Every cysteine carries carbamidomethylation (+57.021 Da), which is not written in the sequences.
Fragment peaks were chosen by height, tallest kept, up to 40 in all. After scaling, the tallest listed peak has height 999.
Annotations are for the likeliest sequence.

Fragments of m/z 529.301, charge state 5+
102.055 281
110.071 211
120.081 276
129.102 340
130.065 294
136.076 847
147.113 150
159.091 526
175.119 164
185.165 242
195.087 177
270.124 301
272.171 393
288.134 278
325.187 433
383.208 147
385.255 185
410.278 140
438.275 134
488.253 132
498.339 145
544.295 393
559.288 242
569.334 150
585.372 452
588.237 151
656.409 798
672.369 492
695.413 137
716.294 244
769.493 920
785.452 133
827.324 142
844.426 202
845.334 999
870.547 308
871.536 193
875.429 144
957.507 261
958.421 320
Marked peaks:
- y1, 147.113
- y6, 695.413
- y10²⁺, 569.334
- b10²⁺, 544.295
- y1-H2O, 129.102
- a2, 185.165
- E immonium, 102.055
- H immonium, 110.071
- Y immonium, 136.076
Leading candidate: IVSTHHLLADVYGVTEVLHGLQLK (toss-up)

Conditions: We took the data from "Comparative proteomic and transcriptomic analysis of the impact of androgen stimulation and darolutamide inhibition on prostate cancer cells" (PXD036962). Taxonomy: Homo sapiens. Cleaved with trypsin. The fragmentation method was HCD, and the measurements were made on Q Exactive Plus.